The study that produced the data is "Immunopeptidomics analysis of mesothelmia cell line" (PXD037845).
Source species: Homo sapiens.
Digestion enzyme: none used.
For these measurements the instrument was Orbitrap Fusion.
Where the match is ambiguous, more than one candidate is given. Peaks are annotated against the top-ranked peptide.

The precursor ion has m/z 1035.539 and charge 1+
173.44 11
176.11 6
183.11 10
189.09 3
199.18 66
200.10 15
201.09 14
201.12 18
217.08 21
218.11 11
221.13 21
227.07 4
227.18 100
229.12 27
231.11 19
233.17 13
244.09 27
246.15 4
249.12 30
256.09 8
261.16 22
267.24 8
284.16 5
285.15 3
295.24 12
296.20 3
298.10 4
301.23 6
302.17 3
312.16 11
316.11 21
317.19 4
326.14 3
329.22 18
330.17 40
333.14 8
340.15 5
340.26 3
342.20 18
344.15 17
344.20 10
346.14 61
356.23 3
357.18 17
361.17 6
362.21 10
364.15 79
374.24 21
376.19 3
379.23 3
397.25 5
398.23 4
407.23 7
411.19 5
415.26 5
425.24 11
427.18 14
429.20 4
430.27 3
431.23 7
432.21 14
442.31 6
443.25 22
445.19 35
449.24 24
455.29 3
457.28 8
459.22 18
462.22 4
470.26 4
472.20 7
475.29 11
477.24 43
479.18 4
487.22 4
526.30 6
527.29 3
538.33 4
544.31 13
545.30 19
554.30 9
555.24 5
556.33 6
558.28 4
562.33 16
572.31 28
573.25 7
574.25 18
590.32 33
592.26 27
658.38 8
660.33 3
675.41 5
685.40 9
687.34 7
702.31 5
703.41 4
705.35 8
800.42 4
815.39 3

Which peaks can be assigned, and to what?
* 218.11 = y2
* 333.14 = y3
* 227.18 = b2
* 374.24 = b3
* 475.29 = b4
* 590.32 = b5
* 703.41 = b6
* 200.10 = y2-18
* 429.20 = y4-17
* 457.28 = b4-18
* 572.31 = b5-18
* 685.40 = b6-18
* 800.42 = b7-18
* 199.18 = a2
* 562.33 = a5
* 675.41 = a6
* 312.16 = int(TDL-18)
* 330.17 = int(TDL)
* 344.15 = int(DLD)
* 344.20 = int(LFT-18)
* 346.14 = int(FTD-18)
* 357.18 = int(LDQ)
* 362.21 = int(LFT)
* 364.15 = int(FTD)
* 445.19 = int(TDLD)
* 472.20 = int(DLDQ)
* 477.24 = int(LFTD)

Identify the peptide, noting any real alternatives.
- LLFTDLDQA, almost certain, 99%

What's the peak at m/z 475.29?
The peak at m/z 475.29 is the ion b4, which here means the first 4 residues (LLFT), charge 1+.

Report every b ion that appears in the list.
b2, b3, b4, b5 and b6.

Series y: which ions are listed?
y2 and y3.